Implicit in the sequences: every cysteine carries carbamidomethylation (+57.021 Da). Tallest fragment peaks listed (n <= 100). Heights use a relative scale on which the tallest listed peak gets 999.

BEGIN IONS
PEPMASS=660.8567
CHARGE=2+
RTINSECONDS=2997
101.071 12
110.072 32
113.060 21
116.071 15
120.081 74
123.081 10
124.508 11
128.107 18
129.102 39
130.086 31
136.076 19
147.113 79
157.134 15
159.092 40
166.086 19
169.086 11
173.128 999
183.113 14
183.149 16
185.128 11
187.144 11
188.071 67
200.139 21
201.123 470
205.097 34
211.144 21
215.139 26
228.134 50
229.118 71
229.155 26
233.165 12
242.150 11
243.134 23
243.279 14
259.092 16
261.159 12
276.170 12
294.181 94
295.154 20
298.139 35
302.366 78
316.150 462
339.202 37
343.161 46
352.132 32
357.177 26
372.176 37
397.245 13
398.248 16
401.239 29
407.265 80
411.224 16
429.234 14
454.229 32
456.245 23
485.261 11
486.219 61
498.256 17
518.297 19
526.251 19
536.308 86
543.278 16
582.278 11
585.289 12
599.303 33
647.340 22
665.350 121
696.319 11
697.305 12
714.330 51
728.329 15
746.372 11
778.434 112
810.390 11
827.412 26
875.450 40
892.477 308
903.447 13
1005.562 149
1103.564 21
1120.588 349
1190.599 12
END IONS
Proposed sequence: SLDINLEELFK (99%)
PTMs: none; Chemical formula: C60H97N13O20; Calculated monoisotopic mass: 1319.6973 Da; Intensity explained: 82%; Organism: Legionella pneumophila; Neutral mass: 1319.699 Da; Order not fixed by the main ion series: S1-L2
Fragment annotation: a_2 at 173.128 | b_2 at 201.123 | b_3 at 316.150 | y_9 at 1120.588 | y_7 at 892.477 | y_8 at 1005.562 | y_5 at 665.350 | y_6 at 778.434 | y_2 at 294.181 | y_4 at 536.308 | y_3 at 407.265 | y_1 at 147.113 | imm F at 120.081 | int(LD) at 229.118 | int(NLEE) at 486.219 | int(IN) at 228.134 | int(DIN) at 343.161 | y_7-NH3 at 875.450 | y_1-H2O at 129.102 | int(LEE) at 372.176 | b_3-H2O at 298.139 | y_1-NH3 at 130.086 | a_4 at 401.239 | int(LE-CO) at 215.139 | int(NLE) at 357.177 | int(LE) at 243.134 | int(LDIN) at 456.245 | y_5-H2O at 647.340 | int(IN-CO) at 200.139 | y_9-NH3 at 1103.564 | b_5-NH3 at 526.251 | y_4-H2O at 518.297 | b_4-H2O at 411.224 | b_5 at 543.278 | int(EE) at 259.092 | b_2-H2O at 183.113 | b_4 at 429.234 | int(LF) at 261.159 | y_2-H2O at 276.170 | int(LF-CO) at 233.165 | int(LEEL) at 485.261

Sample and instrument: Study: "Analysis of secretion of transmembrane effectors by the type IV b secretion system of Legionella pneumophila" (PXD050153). The sample is from Legionella pneumophila. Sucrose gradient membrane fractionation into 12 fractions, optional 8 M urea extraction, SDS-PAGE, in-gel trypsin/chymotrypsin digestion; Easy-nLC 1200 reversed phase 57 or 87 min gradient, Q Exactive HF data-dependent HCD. Protease for the digest: trypsin. Peptides were fragmented with HCD.